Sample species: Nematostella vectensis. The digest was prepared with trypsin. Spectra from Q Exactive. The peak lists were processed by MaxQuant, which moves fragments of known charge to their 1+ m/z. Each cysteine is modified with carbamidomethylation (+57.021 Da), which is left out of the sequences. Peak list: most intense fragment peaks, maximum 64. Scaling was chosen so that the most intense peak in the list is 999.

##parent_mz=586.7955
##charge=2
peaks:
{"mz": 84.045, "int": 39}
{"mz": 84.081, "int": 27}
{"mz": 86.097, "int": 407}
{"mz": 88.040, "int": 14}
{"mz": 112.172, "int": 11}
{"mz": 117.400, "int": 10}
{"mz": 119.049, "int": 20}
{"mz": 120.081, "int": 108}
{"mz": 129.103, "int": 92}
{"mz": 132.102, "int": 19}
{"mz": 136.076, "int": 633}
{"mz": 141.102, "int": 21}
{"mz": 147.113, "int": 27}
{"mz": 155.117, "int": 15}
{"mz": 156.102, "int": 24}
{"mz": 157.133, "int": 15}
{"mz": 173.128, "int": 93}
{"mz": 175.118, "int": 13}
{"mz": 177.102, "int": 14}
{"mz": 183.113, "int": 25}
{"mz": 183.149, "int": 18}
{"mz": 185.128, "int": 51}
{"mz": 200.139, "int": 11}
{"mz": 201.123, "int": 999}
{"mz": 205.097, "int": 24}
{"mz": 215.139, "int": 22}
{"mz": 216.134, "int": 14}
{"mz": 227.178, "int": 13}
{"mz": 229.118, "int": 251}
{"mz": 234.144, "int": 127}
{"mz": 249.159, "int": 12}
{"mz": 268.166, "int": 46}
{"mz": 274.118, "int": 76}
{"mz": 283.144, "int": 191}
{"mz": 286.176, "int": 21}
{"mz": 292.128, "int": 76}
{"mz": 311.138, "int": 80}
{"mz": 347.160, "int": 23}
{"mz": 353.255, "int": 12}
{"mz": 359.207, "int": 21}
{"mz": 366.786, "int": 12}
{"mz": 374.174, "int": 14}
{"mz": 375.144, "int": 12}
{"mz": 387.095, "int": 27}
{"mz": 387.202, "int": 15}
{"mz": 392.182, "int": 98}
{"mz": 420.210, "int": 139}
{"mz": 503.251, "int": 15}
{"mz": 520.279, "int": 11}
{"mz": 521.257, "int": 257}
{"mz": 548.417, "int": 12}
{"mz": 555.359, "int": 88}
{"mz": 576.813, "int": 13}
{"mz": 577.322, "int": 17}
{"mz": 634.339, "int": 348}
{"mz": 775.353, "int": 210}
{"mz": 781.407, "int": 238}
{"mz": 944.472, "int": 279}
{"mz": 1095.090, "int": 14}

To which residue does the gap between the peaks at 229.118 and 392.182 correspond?
Between the peaks lies a gap of 163.064, matching tyrosine (Y), for which the residue mass is 163.063.

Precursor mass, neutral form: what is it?
1171.576 Da; that is (m/z − 1.00728) times 2.

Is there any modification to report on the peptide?
Modifications to report: none.

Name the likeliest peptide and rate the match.
DIYFITGESK (confidence 99%)

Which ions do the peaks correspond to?
m/z 201.12: a2
m/z 136.08: imm. Y
m/z 86.10: imm. L/I
m/z 634.34: y6
m/z 944.47: y8
m/z 521.26: y5
m/z 229.12: b2
m/z 781.41: y7
m/z 283.14: int(YF-CO)
m/z 420.21: y4
m/z 234.14: y2
m/z 120.08: imm. F
m/z 392.18: b3
m/z 129.10: y1-H2O
m/z 311.14: int(YF)
m/z 84.05: imm. E-H2O
m/z 84.08: imm. K-NH3
m/z 147.11: y1
m/z 215.14: int(IT)
m/z 503.25: y5-H2O
m/z 216.13: y2-H2O
m/z 88.04: a1
m/z 374.17: b3-H2O
m/z 520.28: y9-H2O++

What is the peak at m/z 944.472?
At m/z 944.472: y8, corresponding to the last 8 residues (YFITGESK), charge 1+.

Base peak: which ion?
Identity of m/z 201.123: a2 - the first 2 residues (DI), charge 1+, minus CO.

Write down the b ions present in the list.
b2 and b3.

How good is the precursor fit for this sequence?
The error is +0.3 ppm relative to the theoretical m/z of 586.7953.